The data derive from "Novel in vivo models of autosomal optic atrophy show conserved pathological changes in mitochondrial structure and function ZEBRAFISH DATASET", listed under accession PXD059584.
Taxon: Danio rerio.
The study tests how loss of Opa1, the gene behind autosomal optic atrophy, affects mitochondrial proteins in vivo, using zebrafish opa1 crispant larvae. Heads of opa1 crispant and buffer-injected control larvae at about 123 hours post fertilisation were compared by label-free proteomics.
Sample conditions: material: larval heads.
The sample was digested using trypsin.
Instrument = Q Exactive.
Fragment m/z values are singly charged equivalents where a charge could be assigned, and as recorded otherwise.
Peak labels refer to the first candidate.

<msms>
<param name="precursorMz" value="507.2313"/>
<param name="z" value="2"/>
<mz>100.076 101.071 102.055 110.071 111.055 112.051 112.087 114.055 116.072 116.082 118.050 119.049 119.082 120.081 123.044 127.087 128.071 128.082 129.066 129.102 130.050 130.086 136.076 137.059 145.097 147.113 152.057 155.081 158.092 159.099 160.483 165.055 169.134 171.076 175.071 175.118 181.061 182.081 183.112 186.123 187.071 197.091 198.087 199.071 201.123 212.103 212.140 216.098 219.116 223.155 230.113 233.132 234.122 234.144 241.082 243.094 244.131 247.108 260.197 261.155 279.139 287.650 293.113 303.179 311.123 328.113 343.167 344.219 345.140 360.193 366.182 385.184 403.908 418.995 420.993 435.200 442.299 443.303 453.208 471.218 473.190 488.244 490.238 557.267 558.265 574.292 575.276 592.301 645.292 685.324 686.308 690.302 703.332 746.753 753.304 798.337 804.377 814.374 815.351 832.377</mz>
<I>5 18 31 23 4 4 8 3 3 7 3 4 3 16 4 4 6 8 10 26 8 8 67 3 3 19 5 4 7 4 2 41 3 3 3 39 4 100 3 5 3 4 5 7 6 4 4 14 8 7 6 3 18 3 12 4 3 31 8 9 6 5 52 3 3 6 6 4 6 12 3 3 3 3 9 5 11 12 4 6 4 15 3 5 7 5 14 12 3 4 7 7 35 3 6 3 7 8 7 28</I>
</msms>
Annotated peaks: 101.071 = imm(Q), 102.055 = imm(E), 136.076 = imm(Y), 182.081 = y_1, 186.123 = b_2, 279.139 = b_6-H2O²⁺, 293.113 = y_2-H2O, 311.123 = y_2, 345.140 = internal SQE, 360.193 = b_4, 471.218 = b_5-NH3, 488.244 = b_5, 557.267 = b_6-H2O, 575.276 = b_6, 685.324 = b_7-H2O, 686.308 = b_7-NH3, 703.332 = b_7, 804.377 = a_8, 814.374 = b_8-H2O, 815.351 = b_8-NH3, 832.377 = b_8
Likeliest peptide: KGSSQSQEY, 99%
Precursor error: +1.9 ppm
Cleavages seen: 6 of 8
Protein: Histone H2AX (h2ax, Q7ZUY3)
Residues: 134-142
Organism: Danio rerio